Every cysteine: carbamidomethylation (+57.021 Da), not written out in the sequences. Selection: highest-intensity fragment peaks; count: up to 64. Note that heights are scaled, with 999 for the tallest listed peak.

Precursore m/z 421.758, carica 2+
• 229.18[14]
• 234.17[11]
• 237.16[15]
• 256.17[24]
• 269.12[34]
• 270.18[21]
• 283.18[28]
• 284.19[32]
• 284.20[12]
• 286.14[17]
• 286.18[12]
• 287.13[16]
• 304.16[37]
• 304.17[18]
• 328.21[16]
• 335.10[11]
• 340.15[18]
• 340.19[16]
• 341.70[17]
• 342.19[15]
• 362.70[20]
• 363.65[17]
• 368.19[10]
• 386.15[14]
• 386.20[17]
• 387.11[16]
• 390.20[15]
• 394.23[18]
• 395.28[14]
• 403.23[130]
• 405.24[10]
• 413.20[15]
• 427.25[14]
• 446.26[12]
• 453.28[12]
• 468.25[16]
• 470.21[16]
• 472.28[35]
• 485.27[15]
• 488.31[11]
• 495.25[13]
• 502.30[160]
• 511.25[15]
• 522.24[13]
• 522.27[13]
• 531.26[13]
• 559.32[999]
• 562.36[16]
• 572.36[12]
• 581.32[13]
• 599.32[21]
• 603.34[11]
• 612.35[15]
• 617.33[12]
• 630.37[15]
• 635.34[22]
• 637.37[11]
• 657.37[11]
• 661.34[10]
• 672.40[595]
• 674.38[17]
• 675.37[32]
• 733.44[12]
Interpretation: GLLGVVER - very high, 99%
Modified residues: none
Formula: C37H67N11O11
Calculated monoisotopic mass: 841.5022 Da
Bond coverage: 5 of 7
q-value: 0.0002
From protein: Aminobenzoyl-glutamate transport protein (CCNA_00782, A0A0H3C6A0)
Taxon: Caulobacter vibrioides
Precursor neutral mass: 841.501 Da
Order not fixed by the main ion series: G1-L2, E7-R8
Fragment ions: 270.18 (internal-LGV), 284.20 (b3), 287.13 (y2-NH3), 304.16 (y2), 386.20 (y3-NH3), 403.23 (y3), 485.27 (y4-NH3), 502.30 (y4), 559.32 (y5), 672.40 (y6)

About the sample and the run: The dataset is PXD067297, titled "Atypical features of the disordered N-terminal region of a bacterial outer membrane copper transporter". The biological material was derived from Caulobacter vibrioides NA1000. Sample details: strain: NA1000; medium: PYE. Digestion of the proteins employed trypsin. Which instrument? timsTOF Pro.